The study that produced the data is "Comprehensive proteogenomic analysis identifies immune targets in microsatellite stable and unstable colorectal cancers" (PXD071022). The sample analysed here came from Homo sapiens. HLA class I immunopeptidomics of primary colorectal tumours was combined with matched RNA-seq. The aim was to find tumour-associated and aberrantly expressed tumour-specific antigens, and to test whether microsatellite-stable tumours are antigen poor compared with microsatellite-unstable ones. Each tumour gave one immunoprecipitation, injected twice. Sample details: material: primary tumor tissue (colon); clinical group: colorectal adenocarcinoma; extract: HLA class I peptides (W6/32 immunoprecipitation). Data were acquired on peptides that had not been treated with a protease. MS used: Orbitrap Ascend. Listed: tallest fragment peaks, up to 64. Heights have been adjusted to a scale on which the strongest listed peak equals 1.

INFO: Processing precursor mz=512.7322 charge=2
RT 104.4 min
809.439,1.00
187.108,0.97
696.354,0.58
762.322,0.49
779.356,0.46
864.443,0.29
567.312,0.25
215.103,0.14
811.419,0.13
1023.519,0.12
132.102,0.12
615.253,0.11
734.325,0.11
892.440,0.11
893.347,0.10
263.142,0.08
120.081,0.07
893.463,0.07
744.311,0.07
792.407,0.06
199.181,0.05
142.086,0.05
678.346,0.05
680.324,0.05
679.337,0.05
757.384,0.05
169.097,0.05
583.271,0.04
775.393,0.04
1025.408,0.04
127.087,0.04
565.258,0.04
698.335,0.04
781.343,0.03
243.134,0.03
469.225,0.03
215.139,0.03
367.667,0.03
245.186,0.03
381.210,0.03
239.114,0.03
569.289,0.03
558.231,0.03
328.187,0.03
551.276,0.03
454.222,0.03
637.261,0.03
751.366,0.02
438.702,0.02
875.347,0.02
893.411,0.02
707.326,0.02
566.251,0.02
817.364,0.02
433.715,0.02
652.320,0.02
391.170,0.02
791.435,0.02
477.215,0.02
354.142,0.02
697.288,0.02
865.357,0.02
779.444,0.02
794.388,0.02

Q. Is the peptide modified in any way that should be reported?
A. No, nothing to report.

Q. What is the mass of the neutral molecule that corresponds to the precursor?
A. Mass (neutral) 1023.450 Da, computed as (m/z − 1.00728) × 2.

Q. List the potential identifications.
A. THDGFGFML
Conf.: firm, 99%

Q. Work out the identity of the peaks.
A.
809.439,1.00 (unassigned)
187.108,0.97 (unassigned)
696.354,0.58 (unassigned)
762.322,0.49 (b_7)
779.356,0.46 (unassigned)
864.443,0.29 (unassigned)
567.312,0.25 (unassigned)
215.103,0.14 (unassigned)
811.419,0.13 (unassigned)
1023.519,0.12 (unassigned)
132.102,0.12 (y_1)
615.253,0.11 (b_6)
734.325,0.11 (a_7)
892.440,0.11 (unassigned)
893.347,0.10 (unassigned)
263.142,0.08 (y_2)
120.081,0.07 (Imm-F)
893.463,0.07 (unassigned)
744.311,0.07 (b_7-H2O)
792.407,0.06 (unassigned)
199.181,0.05 (unassigned)
142.086,0.05 (unassigned)
678.346,0.05 (unassigned)
680.324,0.05 (unassigned)
679.337,0.05 (unassigned)
757.384,0.05 (unassigned)
169.097,0.05 (unassigned)
583.271,0.04 (unassigned)
775.393,0.04 (unassigned)
1025.408,0.04 (unassigned)
127.087,0.04 (unassigned)
565.258,0.04 (unassigned)
698.335,0.04 (unassigned)
781.343,0.03 (unassigned)
243.134,0.03 (unassigned)
469.225,0.03 (unassigned)
215.139,0.03 (unassigned)
367.667,0.03 (unassigned)
245.186,0.03 (unassigned)
381.210,0.03 (unassigned)
239.114,0.03 (b_2)
569.289,0.03 (unassigned)
558.231,0.03 (b_5)
328.187,0.03 (unassigned)
551.276,0.03 (unassigned)
454.222,0.03 (unassigned)
637.261,0.03 (unassigned)
751.366,0.02 (unassigned)
438.702,0.02 (unassigned)
875.347,0.02 (b_8-H2O)
893.411,0.02 (unassigned)
707.326,0.02 (unassigned)
566.251,0.02 (unassigned)
817.364,0.02 (unassigned)
433.715,0.02 (unassigned)
652.320,0.02 (unassigned)
391.170,0.02 (unassigned)
791.435,0.02 (unassigned)
477.215,0.02 (unassigned)
354.142,0.02 (b_3)
697.288,0.02 (unassigned)
865.357,0.02 (unassigned)
779.444,0.02 (unassigned)
794.388,0.02 (unassigned)

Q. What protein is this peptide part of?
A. Delta(14)-sterol reductase TM7SF2 (TM7SF2, O76062), residues 251 to 259.

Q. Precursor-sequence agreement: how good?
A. The calculated m/z equals 512.7315; accordingly, the error equals +1.4 ppm.

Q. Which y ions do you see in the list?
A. y1 and y2.